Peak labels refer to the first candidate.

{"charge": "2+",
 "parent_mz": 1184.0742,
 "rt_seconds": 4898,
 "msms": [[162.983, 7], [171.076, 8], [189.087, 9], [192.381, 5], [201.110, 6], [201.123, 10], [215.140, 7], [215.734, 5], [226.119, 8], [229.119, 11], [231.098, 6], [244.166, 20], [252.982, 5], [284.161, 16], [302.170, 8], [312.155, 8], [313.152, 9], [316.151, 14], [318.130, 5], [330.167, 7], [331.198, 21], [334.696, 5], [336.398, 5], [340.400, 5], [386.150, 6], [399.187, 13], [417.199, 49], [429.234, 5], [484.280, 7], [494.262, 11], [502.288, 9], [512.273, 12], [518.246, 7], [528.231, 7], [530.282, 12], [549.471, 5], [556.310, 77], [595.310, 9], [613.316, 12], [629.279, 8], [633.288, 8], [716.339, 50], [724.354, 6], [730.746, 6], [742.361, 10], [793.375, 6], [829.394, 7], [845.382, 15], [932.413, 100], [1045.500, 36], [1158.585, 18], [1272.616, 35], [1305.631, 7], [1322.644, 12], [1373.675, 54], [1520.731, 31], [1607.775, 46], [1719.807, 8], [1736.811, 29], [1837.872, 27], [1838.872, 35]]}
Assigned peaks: y2 +PK at 244.17 | y3 +S at 331.20 | y5 +PQ at 556.31 | y6 +C(cam) at 716.34 | y7 +E at 845.38 | y8 +S at 932.41 | y9 +I at 1045.50 | y10 +L at 1158.59 | y11 +N at 1272.62 | y12 +T at 1373.68 | y13 +F at 1520.73 | y14 +S at 1607.78 | y15 +E at 1736.81 | y16 +T at 1837.87 | b2 +TS at 189.09 | b3 +L at 302.17 | b4 +D at 417.20 | b5 +L at 530.28 | b12 at 1322.64 | b2-H2O at 171.08 | b3-H2O at 284.16 | b4-H2O at 399.19 | b5-H2O at 512.27 | b6-H2O at 613.32 | b7-H2O at 742.36 | b8-H2O at 829.39 | b12-NH3 at 1305.63 | a5 at 502.29 | internal SL at 201.12 | internal LT at 215.14 | internal PQ at 226.12 | internal LD at 229.12 | internal TE at 231.10 | internal DLT-H2O at 312.16 | internal PQS at 313.15 | internal SLD at 316.15 | internal TES at 318.13 | internal DLT at 330.17 | internal C(cam)PQ at 386.15 | internal SLDL at 429.23 | y16 13C at 1838.87
ID: TSLDLTESFTNLISEC(cam)PQSPK
Confidence: 0.99
Next best: -
Molecular formula: C101H163N25O38S
Calculated monoisotopic mass: 2366.1312 Da
Precursor mass error: +1.1 ppm
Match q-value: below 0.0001
From protein: Uncharacterized protein (EHI_194850, C4M400)
Neutral mass: 2366.134 Da
Residues whose order the peaks leave open: T1-S2, P17-Q18, P20-K21

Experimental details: Species sampled: Entamoeba histolytica HM-1:IMSS. The sample: strain: HM-1:IMSS; material: trophozoites; genotype: HA-EhRacM overexpression; treatment: DSP crosslinking; medium: BIS medium; extract: anti-HA co-immunoprecipitation eluate. The enzyme used for digestion was trypsin. Instrument = Orbitrap Fusion Lumos.